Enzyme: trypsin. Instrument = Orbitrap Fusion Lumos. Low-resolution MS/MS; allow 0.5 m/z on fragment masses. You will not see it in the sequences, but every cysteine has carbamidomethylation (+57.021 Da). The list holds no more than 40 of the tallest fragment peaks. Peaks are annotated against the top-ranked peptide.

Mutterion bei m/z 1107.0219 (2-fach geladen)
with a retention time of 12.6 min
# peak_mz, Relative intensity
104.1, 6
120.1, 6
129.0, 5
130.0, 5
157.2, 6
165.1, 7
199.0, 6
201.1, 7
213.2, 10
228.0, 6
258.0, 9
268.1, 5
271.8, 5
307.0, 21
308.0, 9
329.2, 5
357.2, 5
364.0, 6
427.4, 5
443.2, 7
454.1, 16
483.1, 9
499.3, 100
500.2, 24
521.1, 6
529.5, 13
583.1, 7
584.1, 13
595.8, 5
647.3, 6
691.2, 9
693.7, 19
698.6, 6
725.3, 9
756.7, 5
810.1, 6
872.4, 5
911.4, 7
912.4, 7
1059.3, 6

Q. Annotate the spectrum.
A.
y2 +CK: 307.0
y3 +F: 454.1
y4 +E: 583.1
y6 +VQ: 810.1
y7 +T: 911.4
b4: 499.3
b6 +PE: 725.3
b7 +F: 872.4
b2-NH3: 268.1
imm(M): 104.1
imm(F): 120.1
b4 iso1: 500.2

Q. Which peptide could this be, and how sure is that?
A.
  RQVDPEFADMITVQEFCK - 99%

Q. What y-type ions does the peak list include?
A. y2, y3, y4, y6 and y7.

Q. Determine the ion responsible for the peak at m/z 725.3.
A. That's b6 at m/z 725.3, in other words the first 6 residues (RQVDPE), charge 1+.